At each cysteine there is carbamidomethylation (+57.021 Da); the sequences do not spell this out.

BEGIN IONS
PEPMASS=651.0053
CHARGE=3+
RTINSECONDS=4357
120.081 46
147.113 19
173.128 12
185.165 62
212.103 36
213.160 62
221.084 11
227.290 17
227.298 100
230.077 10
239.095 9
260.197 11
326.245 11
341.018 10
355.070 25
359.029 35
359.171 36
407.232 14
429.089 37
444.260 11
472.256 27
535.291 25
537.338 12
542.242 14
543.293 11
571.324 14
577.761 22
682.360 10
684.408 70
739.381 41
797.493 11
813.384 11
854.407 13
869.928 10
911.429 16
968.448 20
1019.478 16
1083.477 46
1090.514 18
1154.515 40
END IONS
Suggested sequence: VILPNFLAN[+0.9840]GGDGFQM[+15.9949]IK (99%)
Error: +1.0 ppm | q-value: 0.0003 | Source protein: 5'-nucleotidase (NT5E, P21589) | Precursor neutral mass: 1949.994 Da | Residues the ladder does not order: V1-I2, P4-N5
Peaks accounted for: {"y1": 147.11, "y2": 260.20, "y3": 407.23, "y4": 535.29, "y5": 682.36, "y6": 739.38, "y7": 854.41, "y8": 911.43, "y9": 968.45, "y10": 1083.48, "y10++": 542.24, "y11": 1154.52, "y11++": 577.76, "y15++": 813.38, "y16++": 869.93, "b2": 213.16, "b3": 326.25, "b5": 537.34, "b6": 684.41, "b7": 797.49, "y10-CH4SO": 1019.48, "y11-CH4SO": 1090.51, "a2": 185.17, "internal PN": 212.10, "internal N[+0.9840]GG": 230.08, "internal PNF": 359.17, "internal LPNF": 472.26, "internal PNFLA": 543.29, "F immonium": 120.08}

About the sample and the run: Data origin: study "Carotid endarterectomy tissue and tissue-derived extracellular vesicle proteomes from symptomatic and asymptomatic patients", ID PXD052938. The sample was sourced from Homo sapiens. For digestion, trypsin was used. Instrument: Orbitrap Exploris 480; fragmentation: HCD.